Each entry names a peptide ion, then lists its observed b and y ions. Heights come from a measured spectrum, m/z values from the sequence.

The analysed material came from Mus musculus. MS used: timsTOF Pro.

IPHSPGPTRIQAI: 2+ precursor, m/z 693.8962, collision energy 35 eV
348.203 (80) <b3>
435.235 (92) <b4>
532.288 (62) <b5>
589.309 (53) <b6>
600.383 (42) <y5>
686.362 (38) <b7>
798.483 (28) <y7>
855.505 (100) <y8>
952.557 (85) <y9>
1039.589 (26) <y10>

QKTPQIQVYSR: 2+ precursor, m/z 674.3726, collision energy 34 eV
358.208 (53) <b3>
425.214 (45) <y3>
455.261 (21) <b4>
652.341 (53) <y5>
765.425 (32) <y6>
824.462 (50) <b7>
893.484 (27) <y7>
923.531 (19) <b8>
990.537 (100) <y8>
1091.584 (59) <y9>

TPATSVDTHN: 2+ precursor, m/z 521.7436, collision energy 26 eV
371.167 (24) <y3>
371.193 (63) <b4>
458.225 (23) <b5>
486.194 (39) <y4>
557.293 (24) <b6>
585.263 (41) <y5>
672.295 (100) <y6>
672.320 (35) <b7>
773.342 (63) <y7>
773.368 (31) <b8>
844.380 (48) <y8>
910.427 (24) <b9>
941.432 (27) <y9>

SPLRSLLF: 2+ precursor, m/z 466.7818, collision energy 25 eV
392.254 (10) <y3>
454.277 (21) <b4>
541.309 (19) <b5>
635.388 (14) <y5>
654.393 (100) <b6>
748.472 (24) <y6>
767.477 (90) <b7>
845.524 (17) <y7>

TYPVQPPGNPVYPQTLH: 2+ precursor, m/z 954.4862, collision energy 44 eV
362.171 (94) <b3>
461.239 (38) <b4>
589.298 (54) <b5>
595.320 (84) <y5>
686.351 (70) <b6>
758.383 (59) <y6>
783.404 (80) <b7>
840.425 (59) <b8>
857.452 (63) <y7>
954.468 (98) <b9>
954.504 (89) <y8>
1068.547 (100) <y9>

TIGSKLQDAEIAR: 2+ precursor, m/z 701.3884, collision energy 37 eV
359.193 (69) <b4>
359.240 (38) <y3>
487.287 (56) <b5>
488.283 (9) <y4>
559.320 (42) <y5>
600.372 (56) <b6>
674.347 (38) <y6>
728.430 (41) <b7>
802.405 (100) <y7>
843.457 (32) <b8>
914.494 (24) <b9>
915.489 (62) <y8>
1043.537 (44) <b10>
1043.584 (44) <y9>

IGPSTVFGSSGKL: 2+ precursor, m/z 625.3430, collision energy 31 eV
404.250 (70) <y4>
491.282 (42) <y5>
548.304 (13) <y6>
555.314 (61) <b6>
695.372 (47) <y7>
702.382 (41) <b7>
759.404 (9) <b8>
794.441 (44) <y8>
895.488 (60) <y9>
982.520 (100) <y10>
1079.573 (55) <y11>

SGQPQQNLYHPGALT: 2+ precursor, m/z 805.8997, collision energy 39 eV
370.172 (64) <b4>
458.261 (67) <y5>
498.231 (84) <b5>
595.320 (55) <y6>
626.289 (84) <b6>
740.332 (25) <b7>
758.383 (38) <y7>
853.416 (53) <b8>
871.467 (100) <y8>
985.510 (64) <y9>

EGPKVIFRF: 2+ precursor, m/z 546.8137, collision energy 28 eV
322.187 (32) <y2>
412.219 (47) <b4>
469.256 (52) <y3>
511.287 (40) <b5>
582.340 (71) <y4>
624.372 (41) <b6>
681.408 (100) <y5>
771.440 (32) <b7>
809.503 (47) <y6>
906.556 (24) <y7>

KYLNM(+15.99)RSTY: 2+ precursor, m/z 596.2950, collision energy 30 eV
370.161 (44) <y3>
405.250 (46) <b3>
526.262 (69) <y4>
666.328 (58) <b5>
673.297 (100) <y5>
787.340 (56) <y6>
900.424 (40) <y7>
909.461 (28) <b7>
1010.509 (9) <b8>
1063.488 (64) <y8>

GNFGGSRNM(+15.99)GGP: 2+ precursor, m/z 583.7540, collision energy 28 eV
319.140 (67) <b3>
376.162 (48) <b4>
377.149 (58) <y4>
491.192 (61) <y5>
647.293 (51) <y6>
676.316 (21) <b7>
734.325 (11) <y7>
791.346 (10) <y8>
848.368 (100) <y9>
937.394 (54) <b9>
995.436 (63) <y10>
1051.437 (43) <b11>